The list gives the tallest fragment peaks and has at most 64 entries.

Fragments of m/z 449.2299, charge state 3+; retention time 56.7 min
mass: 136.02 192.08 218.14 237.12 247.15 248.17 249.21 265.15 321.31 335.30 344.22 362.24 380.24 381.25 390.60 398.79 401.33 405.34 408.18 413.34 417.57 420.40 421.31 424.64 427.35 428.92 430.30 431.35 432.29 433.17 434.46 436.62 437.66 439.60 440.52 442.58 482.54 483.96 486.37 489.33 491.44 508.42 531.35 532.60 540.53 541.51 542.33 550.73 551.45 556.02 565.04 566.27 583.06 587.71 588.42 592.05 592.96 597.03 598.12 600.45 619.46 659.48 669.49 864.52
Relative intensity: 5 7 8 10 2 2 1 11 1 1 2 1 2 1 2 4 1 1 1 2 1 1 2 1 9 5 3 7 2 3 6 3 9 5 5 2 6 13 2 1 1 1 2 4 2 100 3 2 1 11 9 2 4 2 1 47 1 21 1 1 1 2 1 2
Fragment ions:
218.14  y2 +AK
531.35  y5 +AIE
659.48  y6 +Q
398.79  y7++ +H
483.96  y9++ +GL
541.51  y10++ +D
592.05  y11++ +T
265.15  b2 +YT
380.24  b3 +D
565.04  b10++
556.02  b10-H2O++
237.12  a2
Possible peptides:
1. YTDGLHQAIEAK	99%
Chemical formula: C59H92N16O20
Monoisotopic mass: 1344.6674 Da
Precursor error: +0.4 ppm
Share of listed intensity explained: 58%
Backbone bonds with an ion: 7 of 11
From protein: Protein translocase subunit SecA 2 (secA2, Q183M9)
Protein positions: 328-339
Species: Clostridioides difficile
Precursor neutral mass: 1344.668 Da
Residues whose order the peaks leave open: G4-L5, A8-E10, A11-K12

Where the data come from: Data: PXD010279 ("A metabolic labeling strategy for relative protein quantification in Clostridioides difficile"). The sample comes from Clostridioides difficile 630. The study establishes 15N metabolic labeling for relative protein quantification in Clostridioides difficile 630Δerm. Cytosolic proteomes of cells grown in complex medium (BHI) and two minimal media (CDMM, CDCM), harvested in late exponential and early stationary phase in biological triplicates, were spiked with a 15N-labelled heavy standard and compared with label-free quantification (NSAF, LFQ). The sample: strain: 630Δerm; material: cells; extract: cytosolic protein fraction; medium: brain heart infusion (BHI) complex medium; time: late exponential phase; internal standard: 15N-labelled cells grown on 15N-CDCM. Proteins were subjected to digestion with trypsin. Note that the data were acquired on LTQ Orbitrap Velos with CID fragmentation. Fragment tolerance: 0.5 m/z.